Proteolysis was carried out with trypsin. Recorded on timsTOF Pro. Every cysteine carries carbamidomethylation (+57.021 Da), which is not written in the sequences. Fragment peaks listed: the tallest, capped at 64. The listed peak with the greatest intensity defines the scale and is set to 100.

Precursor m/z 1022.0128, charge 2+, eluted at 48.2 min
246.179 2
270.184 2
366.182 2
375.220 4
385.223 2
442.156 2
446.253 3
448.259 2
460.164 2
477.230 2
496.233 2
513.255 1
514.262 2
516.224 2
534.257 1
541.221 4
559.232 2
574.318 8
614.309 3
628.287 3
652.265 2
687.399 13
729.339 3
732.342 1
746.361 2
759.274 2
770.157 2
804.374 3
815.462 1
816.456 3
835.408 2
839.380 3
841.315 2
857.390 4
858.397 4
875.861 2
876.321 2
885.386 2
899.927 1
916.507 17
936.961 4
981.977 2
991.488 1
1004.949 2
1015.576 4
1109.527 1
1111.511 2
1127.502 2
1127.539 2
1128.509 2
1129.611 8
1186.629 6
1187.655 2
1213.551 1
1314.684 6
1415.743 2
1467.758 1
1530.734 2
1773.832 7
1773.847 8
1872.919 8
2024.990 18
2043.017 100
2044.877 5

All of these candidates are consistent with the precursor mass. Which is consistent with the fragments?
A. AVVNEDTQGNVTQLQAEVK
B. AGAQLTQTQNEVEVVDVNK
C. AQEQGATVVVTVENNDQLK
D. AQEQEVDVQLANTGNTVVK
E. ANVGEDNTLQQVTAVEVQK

Option A: AVVNEDTQGNVTQLQAEVK. Matches among the b and y ions: 20 for A, 1 for B, 0 for C, 1 for D and 1 for E.

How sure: very high
Peak assignments: 246.179 (y(2)), 270.184 (b(3)), 375.220 (y(3)), 446.253 (y(4)), 460.164 (NEDT internal), 496.233 (b(5)-NH3), 513.255 (b(5)), 574.318 (y(5)), 628.287 (b(6)), 687.399 (y(6)), 729.339 (b(7)), 815.462 (y(7)), 839.380 (b(8)-H2O), 857.390 (b(8)), 858.397 (b(8) 13C), 916.507 (y(8)), 936.961 (y(17) 2+), 1015.576 (y(9)), 1109.527 (b(11)-H2O), 1127.539 (b(11)), 1129.611 (y(10)), 1186.629 (y(11)), 1314.684 (y(12)), 1415.743 (y(13)), 1530.734 (y(14)), 1773.847 (y(16)), 1872.919 (y(17)), 2043.017 (p)